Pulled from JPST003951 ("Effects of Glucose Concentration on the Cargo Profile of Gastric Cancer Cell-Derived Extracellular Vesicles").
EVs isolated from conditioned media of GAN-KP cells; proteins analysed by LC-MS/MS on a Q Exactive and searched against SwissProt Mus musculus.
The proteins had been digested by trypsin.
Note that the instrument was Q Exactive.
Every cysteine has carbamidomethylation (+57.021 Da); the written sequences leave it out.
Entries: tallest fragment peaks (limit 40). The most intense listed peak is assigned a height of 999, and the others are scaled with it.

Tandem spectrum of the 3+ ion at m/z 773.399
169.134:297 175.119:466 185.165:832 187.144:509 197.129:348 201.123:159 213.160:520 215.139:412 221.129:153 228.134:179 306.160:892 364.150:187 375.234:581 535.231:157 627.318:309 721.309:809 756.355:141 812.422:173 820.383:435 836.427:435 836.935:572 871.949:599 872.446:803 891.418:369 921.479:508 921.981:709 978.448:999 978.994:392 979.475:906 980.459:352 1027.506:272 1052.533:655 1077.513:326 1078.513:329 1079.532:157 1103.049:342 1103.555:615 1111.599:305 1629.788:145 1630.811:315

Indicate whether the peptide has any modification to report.
No.

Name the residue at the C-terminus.
R, that is, arginine.

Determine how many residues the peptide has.
Peptide length = 20 residues.

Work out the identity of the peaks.
175.119,y1
187.144,a2
197.129,b2-H2O
215.139,b2
364.150,internal TFD
375.234,y3
627.318,y5
756.355,y6
836.427,y14++
836.935,y14++ M+1
871.949,y15++
872.446,y15++ M+1
921.479,y16++
921.981,y16++ M+1
978.994,y17++
1052.533,y18++
1103.049,y19++
1103.555,y9

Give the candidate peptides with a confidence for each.
ITFDVAPSRLDFTVEHDSLR
Chance of being right: 99%
Close rivals: nothing close